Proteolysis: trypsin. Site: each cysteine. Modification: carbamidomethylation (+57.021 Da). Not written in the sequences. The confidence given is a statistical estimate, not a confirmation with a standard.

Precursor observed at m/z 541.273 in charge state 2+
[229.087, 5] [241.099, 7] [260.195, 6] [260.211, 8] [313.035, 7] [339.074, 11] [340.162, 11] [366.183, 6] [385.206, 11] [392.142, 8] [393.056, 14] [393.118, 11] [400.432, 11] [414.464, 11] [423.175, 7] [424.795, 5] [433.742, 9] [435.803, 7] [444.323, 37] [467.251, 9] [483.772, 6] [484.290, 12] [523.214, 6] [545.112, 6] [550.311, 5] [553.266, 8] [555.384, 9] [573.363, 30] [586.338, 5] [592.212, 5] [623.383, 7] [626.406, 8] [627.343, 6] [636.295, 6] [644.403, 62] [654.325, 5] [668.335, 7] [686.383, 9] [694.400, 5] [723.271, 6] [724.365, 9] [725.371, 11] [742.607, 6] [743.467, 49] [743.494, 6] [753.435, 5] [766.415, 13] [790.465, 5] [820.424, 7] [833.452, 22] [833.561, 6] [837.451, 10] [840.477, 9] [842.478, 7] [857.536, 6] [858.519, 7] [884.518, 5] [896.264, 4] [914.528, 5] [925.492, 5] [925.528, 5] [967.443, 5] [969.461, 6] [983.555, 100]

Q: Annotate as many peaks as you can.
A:
ion	m/z
y6	644.403
y7	743.467
y4	444.323
y5	573.363
b3	339.074
b4-H3PO4	340.162
b9-H3PO4	837.451
b8-H3PO4	724.365
y8-NH3	840.477
y2	260.195
y9	914.528

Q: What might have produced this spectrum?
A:
#1 S[+79.9663]GNVAELALK | almost certain, 99%

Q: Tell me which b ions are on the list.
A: b3.

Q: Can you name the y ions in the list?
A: y2, y4, y5, y6, y7 and y9.

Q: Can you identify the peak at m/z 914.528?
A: It is y9 at m/z 914.528: the last 9 residues (GNVAELALK), charge 1+.